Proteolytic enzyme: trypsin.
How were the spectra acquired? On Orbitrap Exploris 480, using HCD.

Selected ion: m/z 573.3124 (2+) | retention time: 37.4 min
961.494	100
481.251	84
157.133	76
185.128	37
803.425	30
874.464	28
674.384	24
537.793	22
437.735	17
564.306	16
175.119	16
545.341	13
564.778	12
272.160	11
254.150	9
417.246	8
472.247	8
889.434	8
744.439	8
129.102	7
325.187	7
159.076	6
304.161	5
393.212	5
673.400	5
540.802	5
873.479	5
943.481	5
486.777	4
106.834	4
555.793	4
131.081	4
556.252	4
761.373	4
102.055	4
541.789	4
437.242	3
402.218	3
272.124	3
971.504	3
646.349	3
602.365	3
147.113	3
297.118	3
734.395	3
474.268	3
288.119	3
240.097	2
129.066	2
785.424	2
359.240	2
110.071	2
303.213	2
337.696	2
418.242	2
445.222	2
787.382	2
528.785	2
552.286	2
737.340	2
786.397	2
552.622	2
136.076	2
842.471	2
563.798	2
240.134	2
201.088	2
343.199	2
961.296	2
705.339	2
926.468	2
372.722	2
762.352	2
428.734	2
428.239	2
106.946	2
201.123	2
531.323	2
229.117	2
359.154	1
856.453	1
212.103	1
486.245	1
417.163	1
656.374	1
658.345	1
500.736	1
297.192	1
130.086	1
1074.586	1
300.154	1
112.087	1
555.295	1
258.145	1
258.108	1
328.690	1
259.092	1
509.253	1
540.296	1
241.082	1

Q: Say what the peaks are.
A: 175.12 y1 +R | 304.16 y2 +E | 417.25 y3 +I | 545.34 y4 +K | 674.38 y5 +E | 337.70 y5²⁺ | 803.43 y6 +E | 402.22 y6²⁺ | 874.46 y7 +A | 437.74 y7²⁺ | 961.49 y8 +S | 481.25 y8²⁺ | 1074.59 y9 +L | 537.79 y9²⁺ | 185.13 b2 +AL | 272.16 b3 +S | 343.20 b4 +A | 971.50 b9 | 656.37 y5-H2O | 328.69 y5-H2O²⁺ | 786.40 y6-NH3 | 393.21 y6-H2O²⁺ | 856.45 y7-H2O | 428.73 y7-H2O²⁺ | 943.48 y8-H2O | 528.79 y9-H2O²⁺ | 254.15 b3-H2O | 325.19 b4-H2O | 157.13 a2 | 564.31 p-H2O²⁺ | 131.08 SA-CO internal | 159.08 SA internal | 201.09 AE internal | 201.12 LS internal | 240.13 EK-H2O internal | 241.08 EE-H2O internal | 258.15 EK internal | 259.09 EE internal | 288.12 SAE internal | 417.16 SAEE internal | 102.06 immonium E | 112.09 immonium R-NH3

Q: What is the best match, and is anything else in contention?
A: ALSAEEKIER, probability 99%
Probable second peptide in the scan: GDVEAAKDIAR, 2+, precursor 572.80. Ions: 272.12 b3 | 359.24 y3 | 474.27 y4 | 602.37 y5 | 673.40 y6 | 744.44 y7 | 873.48 y8